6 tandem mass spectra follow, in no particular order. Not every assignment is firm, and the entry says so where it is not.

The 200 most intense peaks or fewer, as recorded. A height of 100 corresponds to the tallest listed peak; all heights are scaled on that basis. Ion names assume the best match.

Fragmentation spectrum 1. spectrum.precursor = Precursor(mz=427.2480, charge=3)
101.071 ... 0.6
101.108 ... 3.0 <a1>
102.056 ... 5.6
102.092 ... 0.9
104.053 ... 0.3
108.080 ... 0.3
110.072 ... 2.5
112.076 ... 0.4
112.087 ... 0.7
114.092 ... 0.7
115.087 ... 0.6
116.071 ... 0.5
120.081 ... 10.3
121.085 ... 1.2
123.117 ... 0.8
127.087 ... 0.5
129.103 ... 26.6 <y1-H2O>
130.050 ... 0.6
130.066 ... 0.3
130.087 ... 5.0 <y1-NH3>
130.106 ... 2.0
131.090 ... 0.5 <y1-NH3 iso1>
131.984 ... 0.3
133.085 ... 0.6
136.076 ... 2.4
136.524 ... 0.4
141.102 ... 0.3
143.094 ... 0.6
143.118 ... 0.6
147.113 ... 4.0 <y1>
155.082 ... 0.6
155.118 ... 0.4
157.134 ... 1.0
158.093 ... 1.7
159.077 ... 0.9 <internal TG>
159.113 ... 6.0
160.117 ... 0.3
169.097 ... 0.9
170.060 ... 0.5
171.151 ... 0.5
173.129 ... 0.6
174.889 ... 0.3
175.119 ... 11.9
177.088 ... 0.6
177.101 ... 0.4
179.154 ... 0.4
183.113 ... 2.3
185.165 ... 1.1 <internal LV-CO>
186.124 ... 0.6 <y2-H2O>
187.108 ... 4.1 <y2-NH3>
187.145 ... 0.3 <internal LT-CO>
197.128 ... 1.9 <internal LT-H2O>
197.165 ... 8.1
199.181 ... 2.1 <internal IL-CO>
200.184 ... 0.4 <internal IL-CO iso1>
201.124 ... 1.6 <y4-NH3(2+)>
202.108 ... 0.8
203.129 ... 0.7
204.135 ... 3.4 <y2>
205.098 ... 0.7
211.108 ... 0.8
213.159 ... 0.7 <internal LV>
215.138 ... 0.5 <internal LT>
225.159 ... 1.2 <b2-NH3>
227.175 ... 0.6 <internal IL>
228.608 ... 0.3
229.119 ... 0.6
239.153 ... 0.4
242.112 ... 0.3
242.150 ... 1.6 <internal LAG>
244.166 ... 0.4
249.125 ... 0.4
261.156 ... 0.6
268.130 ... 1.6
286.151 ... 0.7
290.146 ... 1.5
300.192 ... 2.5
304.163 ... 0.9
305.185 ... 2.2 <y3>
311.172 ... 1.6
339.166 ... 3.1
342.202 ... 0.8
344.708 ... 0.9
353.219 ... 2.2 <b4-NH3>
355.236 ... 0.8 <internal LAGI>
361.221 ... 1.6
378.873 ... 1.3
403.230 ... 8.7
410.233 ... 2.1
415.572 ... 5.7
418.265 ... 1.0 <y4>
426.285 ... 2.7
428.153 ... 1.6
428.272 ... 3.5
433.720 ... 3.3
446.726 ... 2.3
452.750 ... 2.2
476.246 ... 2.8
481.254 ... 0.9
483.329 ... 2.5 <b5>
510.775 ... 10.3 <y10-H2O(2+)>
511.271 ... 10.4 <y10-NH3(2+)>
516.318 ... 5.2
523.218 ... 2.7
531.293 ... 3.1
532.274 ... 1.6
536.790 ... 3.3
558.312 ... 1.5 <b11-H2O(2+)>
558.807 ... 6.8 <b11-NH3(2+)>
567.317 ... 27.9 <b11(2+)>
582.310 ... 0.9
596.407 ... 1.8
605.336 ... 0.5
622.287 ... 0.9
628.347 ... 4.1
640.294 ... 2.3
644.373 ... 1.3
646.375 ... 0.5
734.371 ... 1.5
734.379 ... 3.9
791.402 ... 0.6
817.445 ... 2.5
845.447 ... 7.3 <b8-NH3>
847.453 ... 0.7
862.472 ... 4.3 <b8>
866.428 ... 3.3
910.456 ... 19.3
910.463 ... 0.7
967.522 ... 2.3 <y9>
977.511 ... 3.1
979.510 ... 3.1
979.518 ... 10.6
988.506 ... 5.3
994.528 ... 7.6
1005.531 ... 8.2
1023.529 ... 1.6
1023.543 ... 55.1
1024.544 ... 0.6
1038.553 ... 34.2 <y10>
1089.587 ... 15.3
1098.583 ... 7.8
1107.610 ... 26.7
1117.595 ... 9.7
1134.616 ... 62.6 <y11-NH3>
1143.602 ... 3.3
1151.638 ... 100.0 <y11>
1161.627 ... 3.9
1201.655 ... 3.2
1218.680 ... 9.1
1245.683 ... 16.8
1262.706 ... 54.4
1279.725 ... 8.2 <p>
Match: KLAGILVELTGK with a calcium ion in place of two protons (+37.947 Da); the site is not settled
Match confidence: 90%
Neutral mass: 1278.722 Da

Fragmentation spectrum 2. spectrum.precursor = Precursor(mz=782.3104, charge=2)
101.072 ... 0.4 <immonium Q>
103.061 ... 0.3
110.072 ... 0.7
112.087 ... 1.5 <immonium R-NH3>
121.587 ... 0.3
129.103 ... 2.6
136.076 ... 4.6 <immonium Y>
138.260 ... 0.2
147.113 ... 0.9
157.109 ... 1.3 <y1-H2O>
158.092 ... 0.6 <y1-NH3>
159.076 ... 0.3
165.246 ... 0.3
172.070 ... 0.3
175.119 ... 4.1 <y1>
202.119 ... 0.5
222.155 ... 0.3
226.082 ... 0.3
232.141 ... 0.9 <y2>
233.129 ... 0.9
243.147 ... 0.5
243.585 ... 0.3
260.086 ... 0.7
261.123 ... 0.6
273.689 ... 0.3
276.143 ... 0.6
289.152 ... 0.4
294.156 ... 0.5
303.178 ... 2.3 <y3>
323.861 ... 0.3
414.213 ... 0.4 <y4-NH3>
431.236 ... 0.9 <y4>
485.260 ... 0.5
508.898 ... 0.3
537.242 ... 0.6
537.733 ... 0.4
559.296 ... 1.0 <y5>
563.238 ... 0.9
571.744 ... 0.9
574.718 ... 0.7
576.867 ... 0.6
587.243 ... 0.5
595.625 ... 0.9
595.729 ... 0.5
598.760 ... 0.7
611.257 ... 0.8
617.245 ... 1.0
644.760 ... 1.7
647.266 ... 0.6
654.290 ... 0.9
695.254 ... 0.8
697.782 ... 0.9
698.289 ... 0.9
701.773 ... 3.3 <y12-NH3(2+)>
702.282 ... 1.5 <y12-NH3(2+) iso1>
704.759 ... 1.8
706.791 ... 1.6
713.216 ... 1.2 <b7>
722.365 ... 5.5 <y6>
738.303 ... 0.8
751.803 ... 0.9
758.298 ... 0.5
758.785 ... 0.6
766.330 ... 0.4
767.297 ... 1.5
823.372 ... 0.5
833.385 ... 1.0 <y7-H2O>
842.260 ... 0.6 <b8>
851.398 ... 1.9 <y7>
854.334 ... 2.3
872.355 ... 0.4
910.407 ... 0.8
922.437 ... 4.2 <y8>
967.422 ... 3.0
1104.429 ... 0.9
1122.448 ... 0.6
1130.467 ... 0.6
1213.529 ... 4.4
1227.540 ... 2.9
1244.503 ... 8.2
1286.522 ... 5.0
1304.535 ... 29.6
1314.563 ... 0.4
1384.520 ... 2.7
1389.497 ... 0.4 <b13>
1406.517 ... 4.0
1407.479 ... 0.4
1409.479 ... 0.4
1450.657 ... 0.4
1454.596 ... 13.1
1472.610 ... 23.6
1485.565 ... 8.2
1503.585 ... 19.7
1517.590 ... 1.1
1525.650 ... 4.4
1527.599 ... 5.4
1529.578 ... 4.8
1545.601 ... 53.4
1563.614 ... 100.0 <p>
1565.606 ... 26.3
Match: SGDAC(cam)IAEYQQAGR plus a calcium ion in place of two protons (+37.947 Da), site not determined
Match confidence: 40%
Neutral mass: 1562.606 Da

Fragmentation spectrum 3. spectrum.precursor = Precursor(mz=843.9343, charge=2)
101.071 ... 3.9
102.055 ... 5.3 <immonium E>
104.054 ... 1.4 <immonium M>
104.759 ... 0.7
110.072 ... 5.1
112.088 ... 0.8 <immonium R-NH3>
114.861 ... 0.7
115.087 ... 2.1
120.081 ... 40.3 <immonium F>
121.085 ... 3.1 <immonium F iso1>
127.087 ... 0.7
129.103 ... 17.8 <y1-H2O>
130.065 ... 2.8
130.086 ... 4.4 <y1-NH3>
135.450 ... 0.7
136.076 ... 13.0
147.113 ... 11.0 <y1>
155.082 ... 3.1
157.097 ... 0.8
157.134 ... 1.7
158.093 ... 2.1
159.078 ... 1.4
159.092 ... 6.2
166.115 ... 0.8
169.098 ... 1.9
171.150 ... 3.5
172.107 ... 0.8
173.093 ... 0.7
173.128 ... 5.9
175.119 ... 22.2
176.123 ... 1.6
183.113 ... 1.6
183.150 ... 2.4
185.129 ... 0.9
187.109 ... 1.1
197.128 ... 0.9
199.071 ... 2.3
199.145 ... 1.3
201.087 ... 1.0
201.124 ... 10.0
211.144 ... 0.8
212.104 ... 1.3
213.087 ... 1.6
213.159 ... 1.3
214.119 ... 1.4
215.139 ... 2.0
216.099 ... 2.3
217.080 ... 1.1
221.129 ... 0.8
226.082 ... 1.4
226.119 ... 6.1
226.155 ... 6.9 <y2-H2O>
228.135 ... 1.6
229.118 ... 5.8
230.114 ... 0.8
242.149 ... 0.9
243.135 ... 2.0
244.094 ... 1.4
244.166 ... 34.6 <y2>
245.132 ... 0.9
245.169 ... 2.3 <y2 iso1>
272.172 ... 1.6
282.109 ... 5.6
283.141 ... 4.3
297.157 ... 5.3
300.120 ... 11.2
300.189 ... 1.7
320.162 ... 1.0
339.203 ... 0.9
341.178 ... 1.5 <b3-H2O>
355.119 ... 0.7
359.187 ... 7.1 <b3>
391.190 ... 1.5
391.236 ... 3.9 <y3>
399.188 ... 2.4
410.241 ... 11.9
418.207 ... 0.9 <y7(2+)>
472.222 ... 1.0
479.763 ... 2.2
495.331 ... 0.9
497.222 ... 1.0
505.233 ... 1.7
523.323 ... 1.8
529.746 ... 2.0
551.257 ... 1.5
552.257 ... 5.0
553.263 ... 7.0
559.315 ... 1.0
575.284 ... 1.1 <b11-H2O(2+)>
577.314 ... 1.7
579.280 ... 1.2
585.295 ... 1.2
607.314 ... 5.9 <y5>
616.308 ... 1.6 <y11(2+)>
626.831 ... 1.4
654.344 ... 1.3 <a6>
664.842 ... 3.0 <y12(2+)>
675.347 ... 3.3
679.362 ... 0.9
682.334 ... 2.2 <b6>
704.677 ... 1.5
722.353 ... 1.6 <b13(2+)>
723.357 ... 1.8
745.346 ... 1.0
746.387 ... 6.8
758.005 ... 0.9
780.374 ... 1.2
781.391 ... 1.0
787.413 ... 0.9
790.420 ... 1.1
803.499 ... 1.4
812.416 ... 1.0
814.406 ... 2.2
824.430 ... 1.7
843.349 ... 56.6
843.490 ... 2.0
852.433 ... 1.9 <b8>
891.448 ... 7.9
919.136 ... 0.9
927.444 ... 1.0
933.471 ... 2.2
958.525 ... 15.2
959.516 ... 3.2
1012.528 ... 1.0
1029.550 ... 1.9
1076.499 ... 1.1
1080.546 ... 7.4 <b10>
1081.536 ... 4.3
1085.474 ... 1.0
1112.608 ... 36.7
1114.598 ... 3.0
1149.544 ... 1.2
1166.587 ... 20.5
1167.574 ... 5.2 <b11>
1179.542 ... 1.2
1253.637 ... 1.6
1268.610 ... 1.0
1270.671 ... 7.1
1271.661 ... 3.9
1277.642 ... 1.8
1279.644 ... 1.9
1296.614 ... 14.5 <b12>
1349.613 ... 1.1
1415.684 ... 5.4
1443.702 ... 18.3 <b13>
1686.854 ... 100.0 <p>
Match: AMRPPEGLLDSEFPK
Match confidence: 90%
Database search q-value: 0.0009
Neutral mass: 1685.854 Da

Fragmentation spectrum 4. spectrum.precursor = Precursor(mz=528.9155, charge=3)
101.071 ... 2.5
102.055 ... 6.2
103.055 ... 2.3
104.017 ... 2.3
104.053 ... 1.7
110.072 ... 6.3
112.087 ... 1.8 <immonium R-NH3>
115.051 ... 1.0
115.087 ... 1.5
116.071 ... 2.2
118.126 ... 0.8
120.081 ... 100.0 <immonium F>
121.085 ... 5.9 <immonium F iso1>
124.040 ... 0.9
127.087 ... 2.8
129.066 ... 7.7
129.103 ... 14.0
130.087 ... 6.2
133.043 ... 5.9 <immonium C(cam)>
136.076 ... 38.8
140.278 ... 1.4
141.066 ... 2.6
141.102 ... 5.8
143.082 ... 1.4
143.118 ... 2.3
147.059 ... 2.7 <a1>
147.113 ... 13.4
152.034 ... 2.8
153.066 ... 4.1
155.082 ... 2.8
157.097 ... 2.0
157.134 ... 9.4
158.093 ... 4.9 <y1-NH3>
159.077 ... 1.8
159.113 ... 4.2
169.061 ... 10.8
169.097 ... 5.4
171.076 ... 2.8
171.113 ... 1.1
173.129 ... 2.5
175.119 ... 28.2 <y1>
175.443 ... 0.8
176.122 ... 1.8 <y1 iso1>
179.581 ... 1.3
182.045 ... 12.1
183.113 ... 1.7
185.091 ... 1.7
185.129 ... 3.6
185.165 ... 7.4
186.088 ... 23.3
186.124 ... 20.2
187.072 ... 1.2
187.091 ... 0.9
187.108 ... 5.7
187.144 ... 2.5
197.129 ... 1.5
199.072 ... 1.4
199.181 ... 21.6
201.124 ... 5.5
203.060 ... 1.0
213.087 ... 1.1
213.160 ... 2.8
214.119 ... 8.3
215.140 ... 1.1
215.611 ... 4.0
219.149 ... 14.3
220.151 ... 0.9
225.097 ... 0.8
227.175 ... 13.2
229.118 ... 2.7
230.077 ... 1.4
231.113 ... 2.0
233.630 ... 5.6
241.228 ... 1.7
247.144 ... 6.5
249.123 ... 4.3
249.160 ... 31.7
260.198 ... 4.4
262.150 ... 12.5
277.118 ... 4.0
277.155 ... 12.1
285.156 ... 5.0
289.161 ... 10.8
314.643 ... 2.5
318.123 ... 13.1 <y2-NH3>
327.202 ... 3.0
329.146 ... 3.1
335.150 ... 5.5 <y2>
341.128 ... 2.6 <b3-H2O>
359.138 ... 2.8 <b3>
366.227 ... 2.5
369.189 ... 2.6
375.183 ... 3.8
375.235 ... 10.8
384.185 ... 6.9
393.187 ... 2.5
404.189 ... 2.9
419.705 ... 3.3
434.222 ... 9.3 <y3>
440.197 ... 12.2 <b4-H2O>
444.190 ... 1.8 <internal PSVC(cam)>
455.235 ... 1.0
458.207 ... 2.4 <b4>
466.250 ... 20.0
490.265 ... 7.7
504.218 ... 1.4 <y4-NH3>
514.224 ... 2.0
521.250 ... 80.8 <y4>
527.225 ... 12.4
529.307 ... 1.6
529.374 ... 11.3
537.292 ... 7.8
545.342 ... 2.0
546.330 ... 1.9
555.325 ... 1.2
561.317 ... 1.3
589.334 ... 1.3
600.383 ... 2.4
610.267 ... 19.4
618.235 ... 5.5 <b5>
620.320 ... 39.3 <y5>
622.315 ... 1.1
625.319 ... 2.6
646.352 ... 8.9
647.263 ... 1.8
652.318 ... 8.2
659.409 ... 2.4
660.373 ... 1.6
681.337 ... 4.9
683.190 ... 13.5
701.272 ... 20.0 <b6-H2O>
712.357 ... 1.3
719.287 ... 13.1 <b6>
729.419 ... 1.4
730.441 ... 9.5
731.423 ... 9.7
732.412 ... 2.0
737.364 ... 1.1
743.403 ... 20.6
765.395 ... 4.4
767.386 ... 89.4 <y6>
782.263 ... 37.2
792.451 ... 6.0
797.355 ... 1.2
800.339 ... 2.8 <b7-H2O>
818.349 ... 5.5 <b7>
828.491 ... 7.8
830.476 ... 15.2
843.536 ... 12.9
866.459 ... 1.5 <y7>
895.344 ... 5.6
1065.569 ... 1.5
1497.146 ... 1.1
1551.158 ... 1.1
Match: C(pam)PSVC(cam)TVFVSVC(cam)R
Match confidence: 70%
Neutral mass: 1583.725 Da

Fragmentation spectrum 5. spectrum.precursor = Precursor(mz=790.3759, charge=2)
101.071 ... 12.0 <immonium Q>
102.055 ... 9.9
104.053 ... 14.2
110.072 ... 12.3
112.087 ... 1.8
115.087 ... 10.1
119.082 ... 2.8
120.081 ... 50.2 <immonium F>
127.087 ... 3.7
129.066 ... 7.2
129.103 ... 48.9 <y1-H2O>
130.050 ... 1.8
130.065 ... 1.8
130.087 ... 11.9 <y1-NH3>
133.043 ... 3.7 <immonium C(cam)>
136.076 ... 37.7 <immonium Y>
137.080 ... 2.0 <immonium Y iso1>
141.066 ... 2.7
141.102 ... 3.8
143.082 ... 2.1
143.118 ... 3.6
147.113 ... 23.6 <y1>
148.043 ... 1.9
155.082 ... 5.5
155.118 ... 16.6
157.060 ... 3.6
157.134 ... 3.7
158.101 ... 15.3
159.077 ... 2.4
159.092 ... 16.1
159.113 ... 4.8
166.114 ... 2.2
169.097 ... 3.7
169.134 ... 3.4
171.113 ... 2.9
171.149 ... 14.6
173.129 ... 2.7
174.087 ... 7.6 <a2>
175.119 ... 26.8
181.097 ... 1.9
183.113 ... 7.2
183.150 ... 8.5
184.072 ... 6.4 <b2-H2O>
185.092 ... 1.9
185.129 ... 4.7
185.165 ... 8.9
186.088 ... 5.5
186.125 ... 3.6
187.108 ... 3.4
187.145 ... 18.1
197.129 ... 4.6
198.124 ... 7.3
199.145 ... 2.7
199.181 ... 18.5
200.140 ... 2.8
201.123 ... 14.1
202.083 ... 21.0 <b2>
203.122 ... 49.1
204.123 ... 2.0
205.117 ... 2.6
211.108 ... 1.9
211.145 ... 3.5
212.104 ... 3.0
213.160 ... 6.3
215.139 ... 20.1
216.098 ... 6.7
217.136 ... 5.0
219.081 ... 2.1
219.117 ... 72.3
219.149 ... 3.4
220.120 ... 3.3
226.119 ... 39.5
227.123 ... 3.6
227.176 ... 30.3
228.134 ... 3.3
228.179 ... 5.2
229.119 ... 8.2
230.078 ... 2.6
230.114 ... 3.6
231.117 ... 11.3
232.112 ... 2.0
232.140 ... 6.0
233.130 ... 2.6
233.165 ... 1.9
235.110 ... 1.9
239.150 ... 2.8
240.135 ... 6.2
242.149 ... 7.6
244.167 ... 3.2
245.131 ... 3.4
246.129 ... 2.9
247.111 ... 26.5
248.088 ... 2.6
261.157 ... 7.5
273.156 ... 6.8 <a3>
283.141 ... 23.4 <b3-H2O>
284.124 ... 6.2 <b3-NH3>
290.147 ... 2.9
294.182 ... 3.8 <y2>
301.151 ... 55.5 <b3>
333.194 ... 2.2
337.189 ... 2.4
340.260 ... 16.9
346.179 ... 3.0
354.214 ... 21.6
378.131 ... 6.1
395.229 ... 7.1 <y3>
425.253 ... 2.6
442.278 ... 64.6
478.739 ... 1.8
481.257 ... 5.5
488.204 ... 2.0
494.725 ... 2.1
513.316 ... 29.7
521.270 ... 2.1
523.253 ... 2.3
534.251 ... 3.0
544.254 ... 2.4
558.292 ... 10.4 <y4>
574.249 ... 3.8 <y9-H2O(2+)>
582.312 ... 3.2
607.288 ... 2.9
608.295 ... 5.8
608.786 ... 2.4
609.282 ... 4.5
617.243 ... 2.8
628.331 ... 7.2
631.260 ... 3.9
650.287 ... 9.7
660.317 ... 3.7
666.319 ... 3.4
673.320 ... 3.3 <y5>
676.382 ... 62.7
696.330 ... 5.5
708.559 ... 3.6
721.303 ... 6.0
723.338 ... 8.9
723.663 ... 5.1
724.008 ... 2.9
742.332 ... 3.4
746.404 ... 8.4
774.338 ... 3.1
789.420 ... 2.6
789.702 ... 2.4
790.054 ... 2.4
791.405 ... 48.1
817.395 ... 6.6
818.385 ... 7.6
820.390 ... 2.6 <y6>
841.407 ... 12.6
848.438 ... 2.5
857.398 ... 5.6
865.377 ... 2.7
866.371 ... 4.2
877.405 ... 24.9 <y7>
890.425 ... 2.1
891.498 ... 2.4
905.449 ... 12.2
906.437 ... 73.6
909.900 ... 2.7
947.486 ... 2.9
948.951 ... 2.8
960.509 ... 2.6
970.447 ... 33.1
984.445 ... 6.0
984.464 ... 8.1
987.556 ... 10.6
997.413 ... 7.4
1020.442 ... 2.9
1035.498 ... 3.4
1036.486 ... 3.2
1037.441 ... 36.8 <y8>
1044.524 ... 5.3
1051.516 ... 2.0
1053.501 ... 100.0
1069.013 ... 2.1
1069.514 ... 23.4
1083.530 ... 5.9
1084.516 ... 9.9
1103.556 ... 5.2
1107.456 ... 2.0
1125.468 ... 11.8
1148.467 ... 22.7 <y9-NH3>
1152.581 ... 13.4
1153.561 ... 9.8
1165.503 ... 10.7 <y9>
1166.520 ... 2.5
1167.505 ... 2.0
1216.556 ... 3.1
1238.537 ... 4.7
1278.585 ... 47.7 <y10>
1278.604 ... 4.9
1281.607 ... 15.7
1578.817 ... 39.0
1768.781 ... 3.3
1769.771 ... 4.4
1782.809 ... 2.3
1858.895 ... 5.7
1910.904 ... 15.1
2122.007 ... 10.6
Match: NSVLQC(cam)GFDYTFK as its M+1 isotope
Match confidence: 90%
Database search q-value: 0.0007
Neutral mass: 1578.737 Da (M+1 peak)

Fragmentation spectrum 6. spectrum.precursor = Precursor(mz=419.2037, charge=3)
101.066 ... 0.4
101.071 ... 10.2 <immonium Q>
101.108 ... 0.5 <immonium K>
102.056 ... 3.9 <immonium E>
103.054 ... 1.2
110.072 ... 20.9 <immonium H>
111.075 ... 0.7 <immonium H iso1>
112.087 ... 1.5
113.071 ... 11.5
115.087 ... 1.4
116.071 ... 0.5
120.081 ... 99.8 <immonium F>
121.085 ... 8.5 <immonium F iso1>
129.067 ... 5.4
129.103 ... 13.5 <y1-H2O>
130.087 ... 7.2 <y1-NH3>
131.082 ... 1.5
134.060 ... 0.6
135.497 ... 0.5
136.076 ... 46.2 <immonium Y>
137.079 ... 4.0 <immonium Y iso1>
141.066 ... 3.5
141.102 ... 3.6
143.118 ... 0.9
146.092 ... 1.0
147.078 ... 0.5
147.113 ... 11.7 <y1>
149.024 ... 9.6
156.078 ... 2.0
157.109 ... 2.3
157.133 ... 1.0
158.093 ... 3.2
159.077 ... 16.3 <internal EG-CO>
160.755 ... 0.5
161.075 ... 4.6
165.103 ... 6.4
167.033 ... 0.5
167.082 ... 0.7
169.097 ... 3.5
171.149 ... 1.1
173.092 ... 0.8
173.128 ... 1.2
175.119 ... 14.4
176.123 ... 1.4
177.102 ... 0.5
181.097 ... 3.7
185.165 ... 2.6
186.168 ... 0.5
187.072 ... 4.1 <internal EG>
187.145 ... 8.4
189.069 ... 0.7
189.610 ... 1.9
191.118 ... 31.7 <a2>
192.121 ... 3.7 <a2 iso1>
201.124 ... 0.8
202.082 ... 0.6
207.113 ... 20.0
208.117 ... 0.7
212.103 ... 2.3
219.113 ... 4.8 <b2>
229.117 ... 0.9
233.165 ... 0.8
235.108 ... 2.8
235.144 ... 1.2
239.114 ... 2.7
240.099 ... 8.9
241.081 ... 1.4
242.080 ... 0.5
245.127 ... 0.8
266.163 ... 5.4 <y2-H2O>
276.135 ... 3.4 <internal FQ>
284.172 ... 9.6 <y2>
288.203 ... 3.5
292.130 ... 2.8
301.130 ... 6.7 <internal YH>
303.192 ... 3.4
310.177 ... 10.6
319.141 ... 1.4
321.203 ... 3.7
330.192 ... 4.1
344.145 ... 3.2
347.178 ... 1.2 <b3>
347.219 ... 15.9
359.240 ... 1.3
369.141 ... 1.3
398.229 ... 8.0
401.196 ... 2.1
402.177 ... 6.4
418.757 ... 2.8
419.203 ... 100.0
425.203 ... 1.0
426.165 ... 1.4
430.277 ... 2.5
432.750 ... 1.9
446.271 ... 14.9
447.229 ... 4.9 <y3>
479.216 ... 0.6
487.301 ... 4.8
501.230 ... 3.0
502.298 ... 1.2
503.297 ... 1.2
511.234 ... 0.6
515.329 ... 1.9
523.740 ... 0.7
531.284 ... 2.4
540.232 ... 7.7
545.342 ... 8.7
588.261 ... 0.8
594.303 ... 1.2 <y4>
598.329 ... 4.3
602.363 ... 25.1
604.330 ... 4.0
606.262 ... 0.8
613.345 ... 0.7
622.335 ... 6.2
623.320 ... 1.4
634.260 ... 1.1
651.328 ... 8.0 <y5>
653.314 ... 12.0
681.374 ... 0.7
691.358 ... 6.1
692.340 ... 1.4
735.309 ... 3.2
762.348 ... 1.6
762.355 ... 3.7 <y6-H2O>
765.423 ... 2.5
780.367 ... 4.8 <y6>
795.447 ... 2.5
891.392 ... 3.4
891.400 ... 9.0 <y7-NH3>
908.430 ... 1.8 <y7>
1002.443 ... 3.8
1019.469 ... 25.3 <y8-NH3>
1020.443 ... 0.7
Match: AFQQEGFYHK as its M+1 isotope
Match confidence: 99%
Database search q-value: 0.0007
Neutral mass: 1254.589 Da (M+1 peak)

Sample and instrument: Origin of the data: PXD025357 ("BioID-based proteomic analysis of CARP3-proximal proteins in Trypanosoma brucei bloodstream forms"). Organism: Trypanosoma brucei. Proteolysis was carried out with trypsin. The experiment used Q Exactive as its mass spectrometer. Fragment peaks have been charge-reduced to 1+ wherever their charge could be determined.